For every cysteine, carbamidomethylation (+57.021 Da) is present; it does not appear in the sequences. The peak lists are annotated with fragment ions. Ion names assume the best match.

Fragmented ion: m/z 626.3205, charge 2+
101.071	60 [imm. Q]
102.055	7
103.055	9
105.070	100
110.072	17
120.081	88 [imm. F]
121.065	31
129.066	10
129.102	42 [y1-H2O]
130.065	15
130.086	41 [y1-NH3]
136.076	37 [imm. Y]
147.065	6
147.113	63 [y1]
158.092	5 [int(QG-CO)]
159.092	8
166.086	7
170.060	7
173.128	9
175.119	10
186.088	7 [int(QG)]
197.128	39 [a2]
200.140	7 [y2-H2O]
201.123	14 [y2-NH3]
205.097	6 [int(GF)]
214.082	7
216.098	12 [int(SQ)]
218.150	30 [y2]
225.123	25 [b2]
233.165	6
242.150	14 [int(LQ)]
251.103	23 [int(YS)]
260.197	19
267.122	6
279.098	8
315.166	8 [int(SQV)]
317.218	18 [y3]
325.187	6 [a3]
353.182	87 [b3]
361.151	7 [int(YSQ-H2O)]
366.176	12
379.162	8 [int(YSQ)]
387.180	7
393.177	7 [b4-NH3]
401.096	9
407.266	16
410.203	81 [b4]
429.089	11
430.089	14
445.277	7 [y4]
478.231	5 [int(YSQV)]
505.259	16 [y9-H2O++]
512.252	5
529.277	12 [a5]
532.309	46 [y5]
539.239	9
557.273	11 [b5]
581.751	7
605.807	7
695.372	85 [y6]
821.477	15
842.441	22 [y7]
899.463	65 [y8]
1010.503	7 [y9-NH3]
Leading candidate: (-17.03)-QLQGFYSQVAK (prob. 0.99)
Formula: C58H86N14O17
Theoretical neutral mass: 1250.6295 Da
Precursor error: -2.5 ppm
Explained intensity: 72%
From protein: Inter-alpha-trypsin inhibitor heavy chain H1 (ITIH1, P19827)
Residues: 467-477
Organism: Homo sapiens
Neutral mass: 1250.626 Da

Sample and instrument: Organism(s): Homo sapiens. Conditions of this sample: extract: depleted plasma, basic reversed-phase peptide fraction; fraction: 3. The method of fragmentation was HCD.